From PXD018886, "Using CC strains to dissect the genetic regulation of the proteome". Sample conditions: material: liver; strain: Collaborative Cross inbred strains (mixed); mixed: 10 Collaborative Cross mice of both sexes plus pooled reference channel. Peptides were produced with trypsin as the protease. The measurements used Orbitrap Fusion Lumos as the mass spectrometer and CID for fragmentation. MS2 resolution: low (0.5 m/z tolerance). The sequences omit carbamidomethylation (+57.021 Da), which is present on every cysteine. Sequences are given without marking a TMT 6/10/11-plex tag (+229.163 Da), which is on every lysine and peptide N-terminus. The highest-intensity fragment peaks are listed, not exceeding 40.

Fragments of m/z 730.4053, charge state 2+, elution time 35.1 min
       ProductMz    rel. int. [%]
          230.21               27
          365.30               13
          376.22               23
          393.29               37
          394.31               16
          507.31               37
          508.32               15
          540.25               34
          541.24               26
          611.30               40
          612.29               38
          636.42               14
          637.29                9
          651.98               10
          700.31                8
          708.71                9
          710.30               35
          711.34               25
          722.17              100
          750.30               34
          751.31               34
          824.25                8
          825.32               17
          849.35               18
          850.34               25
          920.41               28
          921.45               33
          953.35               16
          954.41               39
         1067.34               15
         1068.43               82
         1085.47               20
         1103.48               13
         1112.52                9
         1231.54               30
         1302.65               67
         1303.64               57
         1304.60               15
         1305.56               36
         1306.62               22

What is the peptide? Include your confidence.
YFAVNEMK - secure, 99%

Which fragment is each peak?
365.30 is a1, 376.22 is y1, 393.29 is b1, 507.31 is y2, 508.32 is y2 iso1, 540.25 is b2, 611.30 is b3, 636.42 is y3, 710.30 is b4, 722.17 is precursor-17^2, 750.30 is y4, 824.25 is b5, 849.35 is y5, 920.41 is y6, 953.35 is b6, 1067.34 is y7 or b7-17

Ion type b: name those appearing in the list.
b1, b2, b3, b4, b5 and b6.

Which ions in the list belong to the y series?
y1, y2, y3, y4, y5 and y6.